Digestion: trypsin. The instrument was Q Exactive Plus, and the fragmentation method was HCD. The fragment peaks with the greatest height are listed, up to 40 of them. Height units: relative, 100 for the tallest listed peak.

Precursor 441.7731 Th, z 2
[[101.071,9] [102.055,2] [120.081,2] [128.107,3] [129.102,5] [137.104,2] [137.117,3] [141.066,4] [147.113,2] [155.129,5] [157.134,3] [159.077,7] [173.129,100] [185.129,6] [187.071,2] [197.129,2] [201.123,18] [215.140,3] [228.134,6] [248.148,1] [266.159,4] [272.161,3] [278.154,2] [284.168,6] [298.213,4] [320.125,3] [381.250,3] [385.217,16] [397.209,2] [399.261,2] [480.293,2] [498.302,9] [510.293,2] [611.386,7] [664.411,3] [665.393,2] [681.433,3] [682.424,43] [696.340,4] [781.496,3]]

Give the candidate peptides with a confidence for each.
  TVALLTEK(+8.01), probability 99%

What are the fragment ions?
* 102.055 = imm(E)
* 137.117 = y1-H2O
* 155.129 = y1
* 157.134 = internal AL-CO
* 173.129 = a2
* 185.129 = internal AL
* 197.129 = internal LT-H2O
* 201.123 = b2
* 215.140 = internal LT
* 266.159 = y2-H2O
* 272.161 = b3
* 284.168 = y2
* 298.213 = internal ALL
* 385.217 = y3
* 399.261 = internal ALLT
* 480.293 = y4-H2O
* 498.302 = y4
* 611.386 = y5
* 664.411 = y6-H2O
* 665.393 = y6-NH3
* 682.424 = y6
* 781.496 = y7